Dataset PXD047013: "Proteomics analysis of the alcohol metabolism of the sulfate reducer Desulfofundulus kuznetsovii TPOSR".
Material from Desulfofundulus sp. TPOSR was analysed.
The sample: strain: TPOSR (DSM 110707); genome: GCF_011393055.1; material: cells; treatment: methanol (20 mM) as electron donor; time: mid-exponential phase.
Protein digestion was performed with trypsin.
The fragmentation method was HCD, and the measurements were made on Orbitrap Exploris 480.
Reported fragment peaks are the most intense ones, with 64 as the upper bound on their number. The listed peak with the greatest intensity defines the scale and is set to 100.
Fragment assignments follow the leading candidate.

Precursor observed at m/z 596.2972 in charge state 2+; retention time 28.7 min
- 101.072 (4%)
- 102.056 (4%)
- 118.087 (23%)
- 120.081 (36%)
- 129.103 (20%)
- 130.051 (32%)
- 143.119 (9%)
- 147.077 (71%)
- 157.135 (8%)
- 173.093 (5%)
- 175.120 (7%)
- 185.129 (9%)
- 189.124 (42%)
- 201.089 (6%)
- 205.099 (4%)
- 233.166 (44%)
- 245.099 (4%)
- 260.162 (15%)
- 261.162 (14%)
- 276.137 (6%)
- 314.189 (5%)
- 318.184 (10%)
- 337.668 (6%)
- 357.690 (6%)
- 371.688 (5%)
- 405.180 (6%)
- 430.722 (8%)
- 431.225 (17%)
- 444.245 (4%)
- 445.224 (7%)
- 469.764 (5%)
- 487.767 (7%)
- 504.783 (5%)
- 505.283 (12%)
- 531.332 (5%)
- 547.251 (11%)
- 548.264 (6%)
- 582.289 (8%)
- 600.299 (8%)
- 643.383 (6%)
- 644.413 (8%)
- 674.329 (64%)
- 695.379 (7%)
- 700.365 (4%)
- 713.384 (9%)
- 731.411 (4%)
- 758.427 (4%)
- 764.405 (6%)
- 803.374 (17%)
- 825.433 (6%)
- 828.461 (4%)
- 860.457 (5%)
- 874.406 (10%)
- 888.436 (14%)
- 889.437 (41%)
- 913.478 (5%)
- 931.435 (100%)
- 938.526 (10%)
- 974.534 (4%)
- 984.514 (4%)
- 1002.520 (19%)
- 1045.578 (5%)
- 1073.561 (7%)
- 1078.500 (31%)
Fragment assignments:
175.120  y1
674.329  y5
337.668  y5²⁺
803.374  y6
874.406  y7
931.435  y8
1078.500  y9
261.162  b2
318.184  b3
888.436  b8
233.166  a2
276.137  internal-FGA
405.180  internal-FGAE
102.056  E immonium
120.081  F immonium
Rank 1: IFGAEPWSER (prob. 99%)
Chemical formula: C55H78N14O16
Theoretical neutral mass: 1190.5720 Da
Error: +6.6 ppm
Share of listed intensity explained: 41%
Bonds covered: 7 of 9
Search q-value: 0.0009
Precursor neutral mass: 1190.580 Da
Termini: one end was not made by the enzyme
Order not shown by the fragments: P6-S8